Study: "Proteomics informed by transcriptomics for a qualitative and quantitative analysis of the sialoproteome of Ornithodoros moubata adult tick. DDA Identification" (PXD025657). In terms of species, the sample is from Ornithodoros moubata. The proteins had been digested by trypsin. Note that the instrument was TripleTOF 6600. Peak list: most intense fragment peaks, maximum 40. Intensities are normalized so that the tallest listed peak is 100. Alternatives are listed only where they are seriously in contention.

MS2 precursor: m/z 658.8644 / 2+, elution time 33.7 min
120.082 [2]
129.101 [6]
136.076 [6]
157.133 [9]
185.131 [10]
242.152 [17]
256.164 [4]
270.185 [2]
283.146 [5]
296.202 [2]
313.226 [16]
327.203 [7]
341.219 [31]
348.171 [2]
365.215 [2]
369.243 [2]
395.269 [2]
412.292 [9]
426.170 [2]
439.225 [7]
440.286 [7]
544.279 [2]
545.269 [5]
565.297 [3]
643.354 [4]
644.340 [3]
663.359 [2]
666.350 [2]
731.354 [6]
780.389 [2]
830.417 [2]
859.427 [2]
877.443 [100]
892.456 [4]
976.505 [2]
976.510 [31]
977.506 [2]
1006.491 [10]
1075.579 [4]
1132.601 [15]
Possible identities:
1. ALGVVPNTAEFAK (confidence 0.99)
Elemental formula: C60H97N15O18
Calculated monoisotopic mass: 1315.7136 Da
Precursor error: +0.5 ppm
Intensity explained: 78%
Taxon: Ornithodoros moubata
Neutral mass: 1315.714 Da
Order not shown by the fragments: A1-L2, A9-E10, F11-K13
Marked peaks: 120.08 -> imm. F | 157.13 -> a2 | 185.13 -> b2 | 242.15 -> b3 | 256.16 -> int. GVV | 313.23 -> a4 | 341.22 -> b4 | 365.22 -> y3 | 412.29 -> a5 | 439.23 -> y8^2 | 440.29 -> b5 | 565.30 -> y5 | 666.35 -> y6 | 780.39 -> y7 | 859.43 -> y8-H2O | 877.44 -> y8 | 976.51 -> y9 | 977.51 -> y9+i | 1075.58 -> y10 | 1132.60 -> y11